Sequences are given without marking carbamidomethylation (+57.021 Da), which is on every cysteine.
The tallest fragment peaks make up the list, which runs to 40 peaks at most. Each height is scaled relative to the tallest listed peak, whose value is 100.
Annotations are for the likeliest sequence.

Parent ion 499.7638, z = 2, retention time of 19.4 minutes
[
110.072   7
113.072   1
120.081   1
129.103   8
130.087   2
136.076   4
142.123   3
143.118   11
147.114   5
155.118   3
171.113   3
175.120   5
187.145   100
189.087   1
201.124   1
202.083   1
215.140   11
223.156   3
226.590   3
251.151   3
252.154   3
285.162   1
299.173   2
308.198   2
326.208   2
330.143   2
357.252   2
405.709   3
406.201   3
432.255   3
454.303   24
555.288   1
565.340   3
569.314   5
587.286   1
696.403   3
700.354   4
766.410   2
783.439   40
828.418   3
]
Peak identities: imm(H) (110.072), a2 (143.118), b2 (171.113), y1 (175.120), y5++ (285.162), b3 (299.173), y7-H2O++ (405.709), y7-NH3++ (406.201), y4 (432.255), y5 (569.314), y6 (700.354), y7 (828.418)
Putative peptide: GLQMHSLGR (confidence 0.99)
PTMs: none; Precursor mass error: +0.3 ppm; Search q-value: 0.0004; Order not shown by the fragments: G1-L2, S6-G8
Probably co-isolated: TISNQPPLK/2 at m/z 499.29, with y1 (147.114), b2 (215.140), y3 (357.252), y4 (454.303), y6 (696.403), y7 (783.439)

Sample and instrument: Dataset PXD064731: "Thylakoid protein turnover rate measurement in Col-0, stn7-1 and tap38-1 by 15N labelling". Taxon: Arabidopsis thaliana. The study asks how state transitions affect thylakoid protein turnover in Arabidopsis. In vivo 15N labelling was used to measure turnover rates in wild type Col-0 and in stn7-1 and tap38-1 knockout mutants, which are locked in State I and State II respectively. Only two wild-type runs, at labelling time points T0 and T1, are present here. The sample: strain: Col-0; genotype: wild type; treatment: 15N metabolic labelling. Protein cleavage by trypsin. Which instrument and fragmentation? Orbitrap Exploris 240 and HCD.